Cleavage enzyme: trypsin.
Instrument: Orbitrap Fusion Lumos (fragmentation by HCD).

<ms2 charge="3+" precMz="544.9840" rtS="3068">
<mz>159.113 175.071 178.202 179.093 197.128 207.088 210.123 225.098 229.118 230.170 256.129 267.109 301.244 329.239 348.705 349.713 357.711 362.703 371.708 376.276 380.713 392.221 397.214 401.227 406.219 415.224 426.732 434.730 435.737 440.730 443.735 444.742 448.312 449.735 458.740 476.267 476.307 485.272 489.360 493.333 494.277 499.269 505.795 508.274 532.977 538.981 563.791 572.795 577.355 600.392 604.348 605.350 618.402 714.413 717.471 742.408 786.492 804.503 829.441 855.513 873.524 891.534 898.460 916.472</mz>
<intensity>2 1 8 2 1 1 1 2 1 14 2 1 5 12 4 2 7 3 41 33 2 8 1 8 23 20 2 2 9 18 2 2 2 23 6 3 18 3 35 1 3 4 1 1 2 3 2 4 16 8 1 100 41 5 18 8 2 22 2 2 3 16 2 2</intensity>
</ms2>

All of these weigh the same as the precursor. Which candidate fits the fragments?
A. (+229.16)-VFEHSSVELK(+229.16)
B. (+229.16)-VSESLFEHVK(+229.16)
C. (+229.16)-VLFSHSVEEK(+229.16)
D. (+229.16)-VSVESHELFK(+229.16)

Choose A, (+229.16)-VFEHSSVELK(+229.16). Matching b and y ions: 17 for A, 2 for B, 2 for C and 3 for D.

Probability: 0.99
Explained peaks:
605.350  b3
618.402  y3
371.708  b4++
489.360  y2
376.276  y1
406.219  b5-H2O++
449.735  b6-H2O++
804.503  y5
415.224  b5++
717.471  y4
476.307  b2
891.534  y6
577.355  a3
230.170  tag ion
329.239  b1
600.392  y3-H2O
742.408  b4
458.740  b6++
301.244  a1
714.413  a4
499.269  b7-H2O++
572.795  b8++
538.981  prec-H2O+++
362.703  b4-H2O++
873.524  y6-H2O
829.441  b5
786.492  y5-H2O
448.312  a2
563.791  b8-H2O++
225.098  int. HS
898.460  b6-H2O
916.472  b6
175.071  int. SS
207.088  int. HS-H2O
505.795  y7-H2O++
267.109  int. EH
508.274  b7++
229.118  int. VE